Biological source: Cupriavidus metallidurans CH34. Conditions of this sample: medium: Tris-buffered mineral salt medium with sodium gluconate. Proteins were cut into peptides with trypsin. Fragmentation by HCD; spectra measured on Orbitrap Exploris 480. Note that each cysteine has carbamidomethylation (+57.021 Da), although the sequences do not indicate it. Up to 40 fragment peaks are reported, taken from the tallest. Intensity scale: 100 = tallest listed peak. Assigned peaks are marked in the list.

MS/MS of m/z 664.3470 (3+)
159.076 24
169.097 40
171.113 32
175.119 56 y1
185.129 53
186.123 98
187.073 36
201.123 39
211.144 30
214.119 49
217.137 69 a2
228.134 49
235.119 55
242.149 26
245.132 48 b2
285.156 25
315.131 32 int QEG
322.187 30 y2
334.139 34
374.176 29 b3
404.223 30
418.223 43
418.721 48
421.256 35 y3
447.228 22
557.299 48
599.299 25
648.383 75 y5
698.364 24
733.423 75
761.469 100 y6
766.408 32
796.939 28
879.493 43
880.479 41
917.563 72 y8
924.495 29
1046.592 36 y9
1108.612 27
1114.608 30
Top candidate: MLELNDTQEGVLNLVFR - 0.99
Modifications: none
Elemental formula: C87H143N23O28S
Mass error: -0.1 ppm
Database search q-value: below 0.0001
Protein match: ATPase (yjgR, Q1LQA4)
Residues whose order the peaks leave open: M1-L2, L4-Q8, G10-V11, N13-L14